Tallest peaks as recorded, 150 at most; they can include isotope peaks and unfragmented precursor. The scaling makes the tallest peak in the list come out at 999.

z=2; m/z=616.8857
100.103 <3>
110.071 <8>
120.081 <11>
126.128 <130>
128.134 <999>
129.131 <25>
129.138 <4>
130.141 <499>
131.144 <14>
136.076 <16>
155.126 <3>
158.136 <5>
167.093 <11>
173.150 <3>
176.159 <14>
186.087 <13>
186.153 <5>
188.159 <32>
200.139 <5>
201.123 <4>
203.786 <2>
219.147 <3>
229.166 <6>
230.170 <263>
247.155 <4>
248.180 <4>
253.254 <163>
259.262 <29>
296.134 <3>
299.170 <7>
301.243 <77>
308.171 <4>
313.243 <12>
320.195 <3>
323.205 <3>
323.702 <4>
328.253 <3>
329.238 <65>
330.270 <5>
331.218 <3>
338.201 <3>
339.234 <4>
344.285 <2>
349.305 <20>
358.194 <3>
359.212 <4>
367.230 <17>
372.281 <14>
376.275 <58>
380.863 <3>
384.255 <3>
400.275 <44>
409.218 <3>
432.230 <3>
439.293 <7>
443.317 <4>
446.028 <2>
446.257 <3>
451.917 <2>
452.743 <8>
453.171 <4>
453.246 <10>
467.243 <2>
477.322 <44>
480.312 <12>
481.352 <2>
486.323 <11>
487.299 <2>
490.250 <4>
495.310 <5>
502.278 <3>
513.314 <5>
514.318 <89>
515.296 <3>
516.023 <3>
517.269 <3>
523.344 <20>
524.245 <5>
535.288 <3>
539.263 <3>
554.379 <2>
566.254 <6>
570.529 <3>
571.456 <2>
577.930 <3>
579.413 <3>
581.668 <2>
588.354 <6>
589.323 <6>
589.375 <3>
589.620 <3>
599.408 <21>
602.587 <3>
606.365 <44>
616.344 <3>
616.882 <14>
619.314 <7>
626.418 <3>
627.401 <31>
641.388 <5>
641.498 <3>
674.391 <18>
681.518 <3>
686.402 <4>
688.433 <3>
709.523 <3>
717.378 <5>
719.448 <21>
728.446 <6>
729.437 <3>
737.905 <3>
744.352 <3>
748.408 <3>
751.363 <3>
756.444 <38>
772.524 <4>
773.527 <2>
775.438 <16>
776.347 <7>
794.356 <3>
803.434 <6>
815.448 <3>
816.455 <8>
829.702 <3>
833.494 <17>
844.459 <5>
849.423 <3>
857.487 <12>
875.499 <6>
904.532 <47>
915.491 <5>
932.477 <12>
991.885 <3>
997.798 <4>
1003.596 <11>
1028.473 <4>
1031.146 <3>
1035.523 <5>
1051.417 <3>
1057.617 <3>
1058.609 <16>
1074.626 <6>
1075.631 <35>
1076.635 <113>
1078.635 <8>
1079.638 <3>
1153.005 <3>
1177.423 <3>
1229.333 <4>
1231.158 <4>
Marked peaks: 376.275 -> y_1, 477.322 -> y_2, 606.365 -> y_3, 719.448 -> y_4, 833.494 -> y_5, 904.532 -> y_6, 329.238 -> b_1, 400.275 -> b_2, 514.318 -> b_3, 627.401 -> b_4, 756.444 -> b_5, 857.487 -> b_6, 588.354 -> y_3-18, 301.243 -> a_1, 372.281 -> a_2, 486.323 -> a_3, 599.408 -> a_4, 728.446 -> a_5, 616.882 -> p^2, 299.170 -> int ANI, 230.170 -> cleaved tag, 126.128 -> reporter ion, 128.134 -> reporter ion, 129.131 -> reporter ion, 129.138 -> reporter ion, 130.141 -> reporter ion, 131.144 -> reporter ion
Putative peptide: (tmt)-VANIETK(tmt)
Confidence: 95%
Modifications: a TMT 6/10/11-plex tag on the N-terminus and a TMT 6/10/11-plex tag on K7
Formula: C49[13C]8H99N11[15N]2O16
Monoisotopic mass: 1231.7542 Da
Protein: Uncharacterized protein (MGAL_10B077433, A0A8B6HE32)
Protein positions: 59-65
Neutral mass: 1231.757 Da

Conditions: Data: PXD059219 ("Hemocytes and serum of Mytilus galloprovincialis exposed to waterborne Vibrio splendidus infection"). Organism of origin: Mytilus galloprovincialis. Proteins were digested with trypsin. Which instrument? LTQ Orbitrap Elite.